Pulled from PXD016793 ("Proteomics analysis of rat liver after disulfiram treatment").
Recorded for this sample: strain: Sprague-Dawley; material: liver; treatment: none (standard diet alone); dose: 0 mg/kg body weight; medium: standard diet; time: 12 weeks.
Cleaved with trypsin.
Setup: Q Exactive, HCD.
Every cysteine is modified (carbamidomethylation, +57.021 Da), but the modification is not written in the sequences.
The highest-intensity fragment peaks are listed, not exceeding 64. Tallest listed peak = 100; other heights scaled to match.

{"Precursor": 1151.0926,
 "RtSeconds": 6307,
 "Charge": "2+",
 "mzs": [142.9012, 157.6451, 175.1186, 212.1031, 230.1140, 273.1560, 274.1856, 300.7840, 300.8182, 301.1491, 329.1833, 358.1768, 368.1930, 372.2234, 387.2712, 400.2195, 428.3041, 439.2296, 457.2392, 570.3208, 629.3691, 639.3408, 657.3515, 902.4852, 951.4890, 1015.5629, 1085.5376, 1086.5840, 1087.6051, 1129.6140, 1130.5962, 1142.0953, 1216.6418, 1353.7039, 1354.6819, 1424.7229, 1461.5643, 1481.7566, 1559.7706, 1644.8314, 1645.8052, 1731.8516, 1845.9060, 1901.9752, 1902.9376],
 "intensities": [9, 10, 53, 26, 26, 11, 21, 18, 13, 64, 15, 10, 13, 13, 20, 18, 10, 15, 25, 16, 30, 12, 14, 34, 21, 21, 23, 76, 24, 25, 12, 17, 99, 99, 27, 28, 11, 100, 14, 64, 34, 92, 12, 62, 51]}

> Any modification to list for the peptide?
No.

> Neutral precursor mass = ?
2300.171 Da, the result of (m/z minus 1.00728) times 2.

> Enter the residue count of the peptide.
It contains 22 residues.

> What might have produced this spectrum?
1. ASAAVGLSYGAHSNLCINQIVR [99%]

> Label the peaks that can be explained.
1481.7566 (y(13)) | 1216.6418 (y(10)) | 1353.7039 (y(11)) | 1731.8516 (y(15)) | 1644.8314 (y(14)) | 301.1491 (b(4)) | 1901.9752 (y(17)) | 175.1186 (y(1)) | 902.4852 (y(7)) | 629.3691 (y(5)) | 1424.7229 (y(12)) | 212.1031 (b(3)-H2O) | 230.1140 (b(3)) | 457.2392 (b(6)) | 1129.6140 (y(9)) | 1085.5376 (b(12)) | 951.4890 (y(17)(2+)) | 1015.5629 (y(8)) | 274.1856 (y(2)) | 387.2712 (y(3)) | 400.2195 (b(5)) | 1142.0953 (p-H2O(2+)) | 570.3208 (b(7)) | 439.2296 (b(6)-H2O) | 329.1833 (int. SAAV) | 657.3515 (b(8)) | 372.2234 (a(5)) | 639.3408 (b(8)-H2O) | 273.1560 (a(4))

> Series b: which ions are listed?
b3, b4, b5, b6, b7, b8 and b12.